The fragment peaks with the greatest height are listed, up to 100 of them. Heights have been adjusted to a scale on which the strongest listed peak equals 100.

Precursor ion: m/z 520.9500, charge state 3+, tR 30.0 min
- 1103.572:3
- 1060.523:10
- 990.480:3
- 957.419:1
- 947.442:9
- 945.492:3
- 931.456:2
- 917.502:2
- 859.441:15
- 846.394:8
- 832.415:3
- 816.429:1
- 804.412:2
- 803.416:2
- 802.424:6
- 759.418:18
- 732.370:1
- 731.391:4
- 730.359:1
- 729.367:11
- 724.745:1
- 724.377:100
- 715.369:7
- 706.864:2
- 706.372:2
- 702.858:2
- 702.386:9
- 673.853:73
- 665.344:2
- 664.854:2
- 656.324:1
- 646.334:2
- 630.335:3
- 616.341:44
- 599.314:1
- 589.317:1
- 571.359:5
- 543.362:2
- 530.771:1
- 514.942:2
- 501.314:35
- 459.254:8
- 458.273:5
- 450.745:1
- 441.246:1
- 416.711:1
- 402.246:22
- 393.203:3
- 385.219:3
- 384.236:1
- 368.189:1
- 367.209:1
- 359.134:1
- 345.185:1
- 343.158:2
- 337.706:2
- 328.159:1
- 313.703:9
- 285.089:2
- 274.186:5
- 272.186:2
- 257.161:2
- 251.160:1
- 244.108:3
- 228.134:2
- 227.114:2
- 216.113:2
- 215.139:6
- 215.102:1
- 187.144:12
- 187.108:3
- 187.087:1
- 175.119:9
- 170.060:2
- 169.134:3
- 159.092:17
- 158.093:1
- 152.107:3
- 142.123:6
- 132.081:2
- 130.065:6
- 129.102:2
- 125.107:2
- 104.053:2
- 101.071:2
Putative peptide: LTSRLMGWDVQVR
Est. probability: 99%
Modified residues: none | Molecular formula: C68H113N21O19S | Precursor error: +2.5 ppm | Explained intensity: 78% | Bond coverage: 12 of 12 | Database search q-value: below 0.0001 | Source protein: Transcription termination/antitermination protein NusA (nusA, B2UQQ4) | Residues: 332-344 | Species: Akkermansia muciniphila | Measured neutral mass: 1559.828 Da | Residues whose order the peaks leave open: none
Ions assigned: y1 = 175.119 | y2 = 274.186 | y3 = 402.246 | y4 = 501.314 | y4++ = 251.160 | y5 = 616.341 | y6 = 802.424 | y7 = 859.441 | y8 = 990.480 | y9 = 1103.572 | y10++ = 630.335 | y11++ = 673.853 | y12++ = 724.377 | b2 = 215.139 | b4 = 458.273 | b5 = 571.359 | b7 = 759.418 | b8 = 945.492 | b9 = 1060.523 | b9++ = 530.771 | y1-NH3 = 158.093 | y2-NH3 = 257.161 | y3-H2O = 384.236 | y3-NH3 = 385.219 | y5-NH3 = 599.314 | y6-NH3++ = 393.203 | y11-H2O++ = 664.854 | y11-NH3++ = 665.344 | y12-H2O++ = 715.369 | b4-NH3 = 441.246 | a2 = 187.144 | a5 = 543.362 | a8 = 917.502 | precursor-H2O+++ = 514.942 | int(DV-CO) = 187.108 | int(DV) = 215.102 | int(GW-CO) = 216.113 | int(VQ) = 228.134 | int(GW) = 244.108 | int(DVQ) = 343.158 | int(TSR) = 345.185 | int(GWD) = 359.134 | immonium Q = 101.071 | immonium M = 104.053 | immonium W = 159.092

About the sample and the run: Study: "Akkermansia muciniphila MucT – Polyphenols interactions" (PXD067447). The biological material was derived from Akkermansia muciniphila ATCC BAA-835. The digesting enzyme was trypsin. Acquired on Orbitrap Exploris 480 with HCD.